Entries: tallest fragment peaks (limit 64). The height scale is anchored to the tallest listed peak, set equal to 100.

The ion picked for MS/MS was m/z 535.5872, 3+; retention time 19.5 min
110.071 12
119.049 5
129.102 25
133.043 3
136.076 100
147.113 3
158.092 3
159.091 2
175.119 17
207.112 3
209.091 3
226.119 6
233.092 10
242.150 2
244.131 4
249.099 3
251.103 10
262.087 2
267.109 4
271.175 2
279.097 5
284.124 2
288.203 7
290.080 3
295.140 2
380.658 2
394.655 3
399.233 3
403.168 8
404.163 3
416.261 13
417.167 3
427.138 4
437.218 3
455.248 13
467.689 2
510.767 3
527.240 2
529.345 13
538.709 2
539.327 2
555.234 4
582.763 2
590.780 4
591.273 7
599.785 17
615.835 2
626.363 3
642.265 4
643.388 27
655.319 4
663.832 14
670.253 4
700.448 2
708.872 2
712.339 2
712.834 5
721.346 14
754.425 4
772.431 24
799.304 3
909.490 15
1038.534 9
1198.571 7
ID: YDKC[Carbamidomethyl]EHENLQLR (99%)
PTMs: carbamidomethylation on C4 | Theoretical neutral mass: 1603.7413 Da | Precursor error: -0.9 ppm | Matched intensity: 79% | Residues whose order the peaks leave open: none
Peak identities:
- y1, 175.119
- y2, 288.203
- y3, 416.261
- y4, 529.345
- y5, 643.388
- y6, 772.431
- y7, 909.490
- y7++, 455.248
- y8, 1038.534
- y9, 1198.571
- y9++, 599.785
- y10++, 663.832
- y11++, 721.346
- b2, 279.097
- b6++, 417.167
- b8++, 538.709
- y1-NH3, 158.092
- y2-NH3, 271.175
- y3-NH3, 399.233
- y5-NH3, 626.363
- y6-H2O, 754.425
- y8-H2O++, 510.767
- y9-H2O++, 590.780
- y9-NH3++, 591.273
- y10-NH3++, 655.319
- y11-H2O++, 712.339
- y11-NH3++, 712.834
- a2, 251.103
- internal LQ, 242.150
- internal DK, 244.131
- internal EH-H2O, 249.099
- internal C[Carbamidomethyl]E-CO, 262.087
- internal EH, 267.109
- internal C[Carbamidomethyl]E, 290.080
- internal C[Carbamidomethyl]EH, 427.138
- internal KC[Carbamidomethyl]EH, 555.234
- Imm-H, 110.071
- Imm-C(cam), 133.043
- Imm-Y, 136.076

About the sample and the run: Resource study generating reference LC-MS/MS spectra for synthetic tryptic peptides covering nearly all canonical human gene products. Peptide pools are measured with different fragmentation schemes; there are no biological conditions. Recorded for this sample: run type: standard. The spectra were recorded with HCD fragmentation. These are synthetic peptides, not a digest.